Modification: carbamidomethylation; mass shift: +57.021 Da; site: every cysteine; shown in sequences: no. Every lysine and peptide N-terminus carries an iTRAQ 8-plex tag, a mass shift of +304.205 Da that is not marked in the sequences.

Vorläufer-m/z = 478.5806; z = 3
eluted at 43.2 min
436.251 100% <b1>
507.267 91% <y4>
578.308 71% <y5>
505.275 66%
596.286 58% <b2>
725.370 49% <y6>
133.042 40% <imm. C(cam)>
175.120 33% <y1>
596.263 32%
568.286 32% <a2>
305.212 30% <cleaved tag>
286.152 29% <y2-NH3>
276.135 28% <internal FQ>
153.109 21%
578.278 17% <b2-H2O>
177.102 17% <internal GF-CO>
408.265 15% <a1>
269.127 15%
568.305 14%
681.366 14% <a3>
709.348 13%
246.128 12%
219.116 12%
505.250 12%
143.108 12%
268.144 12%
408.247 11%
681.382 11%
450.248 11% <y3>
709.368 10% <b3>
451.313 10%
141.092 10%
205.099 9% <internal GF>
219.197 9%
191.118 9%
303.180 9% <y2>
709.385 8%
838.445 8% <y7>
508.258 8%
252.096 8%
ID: MCLFAGFQR
Confidence: firm, 99%
Formula: C57[13C]7H100N17[15N]O15S2
Monoisotopic mass: 1432.7262 Da
Share of listed intensity explained: 69%
Cleavages seen: 8 of 8
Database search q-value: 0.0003
From protein: Uncharacterized protein (HNRNPU, A0ABI7WM29)
Organism: Felis catus
Measured neutral mass: 1432.720 Da
Residues whose order the peaks leave open: none

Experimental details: This one is from Felis catus. Conditions of this sample: time: 7 days post-infection. Proteins were proteolysed with trypsin. Spectrometer: TripleTOF 5600.